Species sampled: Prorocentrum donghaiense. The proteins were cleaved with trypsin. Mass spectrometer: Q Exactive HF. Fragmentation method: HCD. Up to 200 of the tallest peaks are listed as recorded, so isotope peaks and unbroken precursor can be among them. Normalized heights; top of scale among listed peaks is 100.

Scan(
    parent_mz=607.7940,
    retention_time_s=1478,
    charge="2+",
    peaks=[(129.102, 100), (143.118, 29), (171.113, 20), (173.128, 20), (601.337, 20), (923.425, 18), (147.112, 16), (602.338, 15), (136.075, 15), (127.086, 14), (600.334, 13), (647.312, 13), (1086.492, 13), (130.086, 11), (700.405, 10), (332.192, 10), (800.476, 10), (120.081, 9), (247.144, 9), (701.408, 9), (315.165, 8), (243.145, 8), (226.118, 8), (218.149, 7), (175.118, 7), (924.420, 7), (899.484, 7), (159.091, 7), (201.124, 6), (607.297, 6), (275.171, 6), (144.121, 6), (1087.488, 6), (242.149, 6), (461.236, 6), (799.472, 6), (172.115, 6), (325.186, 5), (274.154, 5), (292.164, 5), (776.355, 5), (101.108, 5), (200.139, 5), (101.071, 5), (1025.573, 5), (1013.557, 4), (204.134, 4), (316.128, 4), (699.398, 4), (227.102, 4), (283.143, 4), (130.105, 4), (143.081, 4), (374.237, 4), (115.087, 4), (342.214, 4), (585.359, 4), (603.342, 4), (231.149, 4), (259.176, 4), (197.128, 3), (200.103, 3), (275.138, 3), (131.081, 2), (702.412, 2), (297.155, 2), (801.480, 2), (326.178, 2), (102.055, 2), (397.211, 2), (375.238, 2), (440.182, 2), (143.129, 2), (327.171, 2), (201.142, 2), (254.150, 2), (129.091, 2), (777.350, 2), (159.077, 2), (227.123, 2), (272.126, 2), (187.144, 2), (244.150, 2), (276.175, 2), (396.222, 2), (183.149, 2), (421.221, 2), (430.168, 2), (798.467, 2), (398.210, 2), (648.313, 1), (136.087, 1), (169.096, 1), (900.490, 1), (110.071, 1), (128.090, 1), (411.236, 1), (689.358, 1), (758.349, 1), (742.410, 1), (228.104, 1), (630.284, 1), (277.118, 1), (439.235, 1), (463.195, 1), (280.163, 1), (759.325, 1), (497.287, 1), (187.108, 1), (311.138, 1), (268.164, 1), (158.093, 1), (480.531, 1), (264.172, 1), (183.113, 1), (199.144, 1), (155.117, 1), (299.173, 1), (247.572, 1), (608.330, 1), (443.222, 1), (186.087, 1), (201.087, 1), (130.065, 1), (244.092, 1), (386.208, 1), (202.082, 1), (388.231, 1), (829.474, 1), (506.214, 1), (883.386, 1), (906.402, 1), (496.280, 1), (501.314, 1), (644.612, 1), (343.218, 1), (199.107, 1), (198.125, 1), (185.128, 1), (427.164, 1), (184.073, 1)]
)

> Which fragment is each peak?
mz,ion
147.112,y1
218.149,y2
332.192,y3
461.236,y4
647.312,y5
776.355,y6
923.425,y7
1086.492,y8
292.164,b2
439.235,b3
129.102,y1-18
130.086,y1-17
200.139,y2-18
201.124,y2-17
315.165,y3-17
443.222,y4-18
630.284,y5-17
758.349,y6-18
759.325,y6-17
906.402,y7-17
274.154,b2-18
275.138,b2-17
421.221,b3-18
101.108,a1
264.172,a2
411.236,a3
430.168,internal-WEN
440.182,internal-YFE
463.195,internal-FEW
102.055,imm. E
120.081,imm. F
136.075,imm. Y
159.091,imm. W
130.105,y1-18 M+1
201.142,y2-18 M+1
648.313,y5 M+1
1087.488,y8 M+1

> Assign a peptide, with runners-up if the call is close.
  KYFEWENAK (confidence 99%)